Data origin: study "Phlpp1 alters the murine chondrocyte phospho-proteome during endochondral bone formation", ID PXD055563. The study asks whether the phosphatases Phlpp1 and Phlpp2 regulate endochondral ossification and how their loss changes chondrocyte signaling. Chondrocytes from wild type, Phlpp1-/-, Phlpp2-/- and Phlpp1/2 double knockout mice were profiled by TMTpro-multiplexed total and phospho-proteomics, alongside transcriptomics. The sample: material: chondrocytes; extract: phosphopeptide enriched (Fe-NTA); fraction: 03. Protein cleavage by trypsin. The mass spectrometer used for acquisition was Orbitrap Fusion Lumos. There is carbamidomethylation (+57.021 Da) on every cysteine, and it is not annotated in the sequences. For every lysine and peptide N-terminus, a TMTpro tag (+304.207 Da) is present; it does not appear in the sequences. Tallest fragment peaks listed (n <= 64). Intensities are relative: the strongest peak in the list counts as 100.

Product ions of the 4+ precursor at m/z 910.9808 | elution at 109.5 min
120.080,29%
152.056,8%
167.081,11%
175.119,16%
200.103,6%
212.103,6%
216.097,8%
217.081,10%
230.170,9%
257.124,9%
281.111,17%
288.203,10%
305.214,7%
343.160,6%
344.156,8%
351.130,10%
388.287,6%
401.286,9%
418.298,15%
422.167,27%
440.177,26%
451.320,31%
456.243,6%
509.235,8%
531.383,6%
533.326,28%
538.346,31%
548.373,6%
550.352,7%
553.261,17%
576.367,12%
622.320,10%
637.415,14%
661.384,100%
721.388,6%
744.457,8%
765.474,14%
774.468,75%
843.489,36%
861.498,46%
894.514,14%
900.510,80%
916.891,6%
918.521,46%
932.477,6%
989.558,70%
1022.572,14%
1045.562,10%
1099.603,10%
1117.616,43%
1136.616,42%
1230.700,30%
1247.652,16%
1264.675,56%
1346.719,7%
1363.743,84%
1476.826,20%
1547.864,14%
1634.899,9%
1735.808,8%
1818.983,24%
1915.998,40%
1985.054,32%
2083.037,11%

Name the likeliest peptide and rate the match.
LDQLSGAQLAGSLPS(ph)PSSAIVQNQEQVHLLR
Conf.: 0.90

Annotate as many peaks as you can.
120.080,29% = n/a
152.056,8% = n/a
167.081,11% = n/a
175.119,16% = y1
200.103,6% = AQ internal
212.103,6% = n/a
216.097,8% = SGA internal
217.081,10% = n/a
230.170,9% = n/a
257.124,9% = GAQ internal
281.111,17% = n/a
288.203,10% = y2
305.214,7% = intact tag
343.160,6% = PSSA internal
344.156,8% = SGAQ internal
351.130,10% = n/a
388.287,6% = n/a
401.286,9% = y3
418.298,15% = b1
422.167,27% = n/a
440.177,26% = n/a
451.320,31% = n/a
456.243,6% = PSSAI internal
509.235,8% = n/a
531.383,6% = n/a
533.326,28% = b2
538.346,31% = y4
548.373,6% = n/a
550.352,7% = n/a
553.261,17% = n/a
576.367,12% = n/a
622.320,10% = n/a
637.415,14% = y5
661.384,100% = b3
721.388,6% = n/a
744.457,8% = n/a
765.474,14% = y6
774.468,75% = b4
843.489,36% = b5-H2O
861.498,46% = b5
894.514,14% = y7
900.510,80% = b6-H2O
916.891,6% = n/a
918.521,46% = b6
932.477,6% = n/a
989.558,70% = b7
1022.572,14% = y8
1045.562,10% = n/a
1099.603,10% = b8-H2O
1117.616,43% = b8
1136.616,42% = y9
1230.700,30% = b9
1247.652,16% = y10-NH3
1264.675,56% = y10
1346.719,7% = y11-NH3
1363.743,84% = y11
1476.826,20% = y12
1547.864,14% = y13
1634.899,9% = y14
1735.808,8% = n/a
1818.983,24% = y16
1915.998,40% = n/a
1985.054,32% = y18-H3PO4
2083.037,11% = y18

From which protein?
Zinc fingers and homeoboxes protein 2 (Zhx2, Q8C0C0), residues 614 to 644.